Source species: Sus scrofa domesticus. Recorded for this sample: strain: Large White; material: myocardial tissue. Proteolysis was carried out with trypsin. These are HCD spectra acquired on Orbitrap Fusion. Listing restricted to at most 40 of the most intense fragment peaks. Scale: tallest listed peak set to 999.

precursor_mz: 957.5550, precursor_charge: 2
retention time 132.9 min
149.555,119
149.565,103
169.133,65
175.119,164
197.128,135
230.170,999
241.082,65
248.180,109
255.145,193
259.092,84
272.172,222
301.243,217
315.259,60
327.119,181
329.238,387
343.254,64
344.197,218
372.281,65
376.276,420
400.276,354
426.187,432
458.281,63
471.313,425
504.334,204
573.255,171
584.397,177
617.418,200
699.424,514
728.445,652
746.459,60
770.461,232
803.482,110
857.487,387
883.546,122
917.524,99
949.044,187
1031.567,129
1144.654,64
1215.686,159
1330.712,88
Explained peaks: [(230.170, "tag ion"), (301.243, "a1"), (329.238, "b1"), (372.281, "a2"), (376.276, "y1"), (400.276, "b2"), (471.313, "b3"), (504.334, "y2"), (584.397, "b4"), (617.418, "y3"), (699.424, "b5"), (728.445, "y4-H2O"), (746.459, "y4"), (770.461, "b6"), (803.482, "y5"), (883.546, "b7"), (917.524, "y6"), (949.044, "parent-NH3 2+"), (1031.567, "y7"), (1144.654, "y8"), (1215.686, "y9"), (1330.712, "y10")]
Candidate: (+229.16)-VAAIDALNNGELQK(+229.16) (confidence 0.99)
Modifications: a TMT 6/10/11-plex tag on the N-terminus and a TMT 6/10/11-plex tag on K14; Elemental formula: C78[13C]8H146N20[15N]2O26; Precursor error: -1.7 ppm; Intensity explained: 67%; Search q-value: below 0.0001